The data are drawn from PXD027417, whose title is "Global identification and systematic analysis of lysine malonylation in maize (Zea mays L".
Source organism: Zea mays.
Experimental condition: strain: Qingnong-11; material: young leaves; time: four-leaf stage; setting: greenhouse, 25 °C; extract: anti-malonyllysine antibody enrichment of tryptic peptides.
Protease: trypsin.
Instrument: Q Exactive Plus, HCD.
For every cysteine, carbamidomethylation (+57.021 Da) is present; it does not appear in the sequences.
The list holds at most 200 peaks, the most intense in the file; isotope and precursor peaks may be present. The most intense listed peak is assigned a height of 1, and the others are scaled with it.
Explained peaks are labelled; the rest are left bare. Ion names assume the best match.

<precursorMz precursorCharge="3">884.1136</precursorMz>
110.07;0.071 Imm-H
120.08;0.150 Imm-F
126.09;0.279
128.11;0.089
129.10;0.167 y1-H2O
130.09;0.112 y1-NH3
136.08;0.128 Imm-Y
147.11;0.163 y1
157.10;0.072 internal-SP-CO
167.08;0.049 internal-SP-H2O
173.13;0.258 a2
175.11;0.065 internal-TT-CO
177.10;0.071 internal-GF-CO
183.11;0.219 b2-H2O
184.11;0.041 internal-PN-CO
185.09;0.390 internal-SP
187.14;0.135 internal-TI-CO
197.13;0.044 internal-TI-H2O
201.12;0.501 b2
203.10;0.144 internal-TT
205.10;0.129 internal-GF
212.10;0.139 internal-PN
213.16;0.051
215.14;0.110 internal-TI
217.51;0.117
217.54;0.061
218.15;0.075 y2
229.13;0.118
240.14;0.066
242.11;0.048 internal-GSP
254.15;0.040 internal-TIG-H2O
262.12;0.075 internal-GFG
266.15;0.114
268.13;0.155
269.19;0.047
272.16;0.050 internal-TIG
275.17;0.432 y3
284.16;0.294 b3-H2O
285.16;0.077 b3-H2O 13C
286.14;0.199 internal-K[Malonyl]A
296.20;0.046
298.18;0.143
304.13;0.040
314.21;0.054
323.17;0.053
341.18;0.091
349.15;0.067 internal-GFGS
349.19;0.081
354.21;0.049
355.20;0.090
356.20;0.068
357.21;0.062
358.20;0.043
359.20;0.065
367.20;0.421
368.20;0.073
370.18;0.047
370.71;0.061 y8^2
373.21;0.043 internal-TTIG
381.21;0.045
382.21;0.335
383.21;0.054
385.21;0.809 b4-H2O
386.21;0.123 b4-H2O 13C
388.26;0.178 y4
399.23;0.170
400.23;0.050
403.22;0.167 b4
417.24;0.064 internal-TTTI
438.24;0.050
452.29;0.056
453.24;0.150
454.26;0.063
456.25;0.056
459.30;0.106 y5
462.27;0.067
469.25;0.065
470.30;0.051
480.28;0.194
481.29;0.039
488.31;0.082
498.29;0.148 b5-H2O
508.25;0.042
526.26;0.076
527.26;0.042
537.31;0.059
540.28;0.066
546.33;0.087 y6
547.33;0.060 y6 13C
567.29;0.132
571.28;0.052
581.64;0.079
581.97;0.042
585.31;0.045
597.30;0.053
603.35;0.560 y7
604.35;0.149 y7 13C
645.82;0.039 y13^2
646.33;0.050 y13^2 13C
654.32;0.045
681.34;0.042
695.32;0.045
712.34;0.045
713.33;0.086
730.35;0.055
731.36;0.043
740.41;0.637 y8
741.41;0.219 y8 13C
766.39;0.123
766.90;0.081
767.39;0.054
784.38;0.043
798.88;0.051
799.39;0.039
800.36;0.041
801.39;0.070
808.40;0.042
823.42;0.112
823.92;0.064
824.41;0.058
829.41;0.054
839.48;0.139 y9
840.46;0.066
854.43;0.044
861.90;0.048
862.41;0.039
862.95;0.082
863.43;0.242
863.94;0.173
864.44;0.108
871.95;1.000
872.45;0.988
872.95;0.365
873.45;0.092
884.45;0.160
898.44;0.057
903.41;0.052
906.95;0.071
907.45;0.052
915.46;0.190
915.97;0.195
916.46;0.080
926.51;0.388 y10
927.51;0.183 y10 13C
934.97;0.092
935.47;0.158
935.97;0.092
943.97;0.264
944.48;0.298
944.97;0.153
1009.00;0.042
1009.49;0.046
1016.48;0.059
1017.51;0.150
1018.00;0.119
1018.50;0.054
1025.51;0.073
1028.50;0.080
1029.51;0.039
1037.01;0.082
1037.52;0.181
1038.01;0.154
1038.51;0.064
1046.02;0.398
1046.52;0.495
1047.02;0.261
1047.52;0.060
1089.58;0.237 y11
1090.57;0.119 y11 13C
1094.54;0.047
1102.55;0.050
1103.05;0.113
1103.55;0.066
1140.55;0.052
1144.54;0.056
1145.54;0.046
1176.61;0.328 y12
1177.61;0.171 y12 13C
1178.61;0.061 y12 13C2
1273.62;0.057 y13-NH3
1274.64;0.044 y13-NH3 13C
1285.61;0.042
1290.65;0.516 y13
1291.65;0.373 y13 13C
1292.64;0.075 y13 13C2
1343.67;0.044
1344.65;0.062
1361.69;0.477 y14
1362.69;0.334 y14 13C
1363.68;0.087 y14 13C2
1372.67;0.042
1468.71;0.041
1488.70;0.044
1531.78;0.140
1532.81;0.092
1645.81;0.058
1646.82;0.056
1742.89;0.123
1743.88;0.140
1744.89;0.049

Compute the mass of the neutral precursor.
2649.319 Da [(m/z − 1.00728) × 3].

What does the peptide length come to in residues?
Residue count: 26.

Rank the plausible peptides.
VTTTIGFGSPNK[Malonyl]ANSYSVHGSALGAK (99%)

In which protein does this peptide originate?
Transketolase, chloroplastic (Q7SIC9), residues 257 to 282 (shared; other genes: 5).